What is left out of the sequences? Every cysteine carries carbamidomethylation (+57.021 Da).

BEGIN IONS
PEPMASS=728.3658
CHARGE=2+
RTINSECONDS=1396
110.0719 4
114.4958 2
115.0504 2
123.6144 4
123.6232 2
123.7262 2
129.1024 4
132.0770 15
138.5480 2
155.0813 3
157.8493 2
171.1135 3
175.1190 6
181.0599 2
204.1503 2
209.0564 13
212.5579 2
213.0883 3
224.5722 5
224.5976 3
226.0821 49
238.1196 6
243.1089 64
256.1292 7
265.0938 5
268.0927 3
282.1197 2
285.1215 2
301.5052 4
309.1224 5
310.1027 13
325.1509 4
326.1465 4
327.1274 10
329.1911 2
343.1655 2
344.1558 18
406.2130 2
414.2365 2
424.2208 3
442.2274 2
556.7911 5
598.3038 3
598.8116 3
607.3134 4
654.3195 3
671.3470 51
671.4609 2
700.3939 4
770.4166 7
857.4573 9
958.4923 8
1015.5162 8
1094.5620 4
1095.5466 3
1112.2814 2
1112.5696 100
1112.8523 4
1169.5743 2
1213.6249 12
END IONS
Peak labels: int(PG) at 155.0813, y1 at 175.1190, b2-NH3 at 226.0821, int(TPG-H2O) at 238.1196, b2 at 243.1089, int(TPG) at 256.1292, b3-H2O at 326.1465, b3-NH3 at 327.1274, y3 at 329.1911, b3 at 344.1558, int(PGTSV) at 442.2274, y12^2+ at 556.7911, y13-H2O^2+ at 598.3038, y13^2+ at 607.3134, y7-NH3 at 654.3195, y7 at 671.3470, y8 at 770.4166, y9 at 857.4573, y10 at 958.4923, y11 at 1015.5162, y12-H2O at 1094.5620, y12-NH3 at 1095.5466, y12 at 1112.5696, y13 at 1213.6249
Candidate peptides:
1. NQTPGTSVPSASGPR (confidence 99%)
Modifications: none; Monoisotopic mass: 1454.7114 Da; Mass error: +3.9 ppm; Precursor neutral mass: 1454.717 Da; Residues the ladder does not order: N1-Q2, P9-S12, G13-P14

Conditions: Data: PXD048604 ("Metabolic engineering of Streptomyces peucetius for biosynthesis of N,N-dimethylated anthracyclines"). Sample source (organism): Streptomyces peucetius subsp. caesius. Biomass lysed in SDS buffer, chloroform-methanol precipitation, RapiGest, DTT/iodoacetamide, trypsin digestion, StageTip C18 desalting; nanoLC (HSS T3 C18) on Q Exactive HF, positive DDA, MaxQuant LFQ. The protease used was trypsin. Setup: Q Exactive HF, HCD.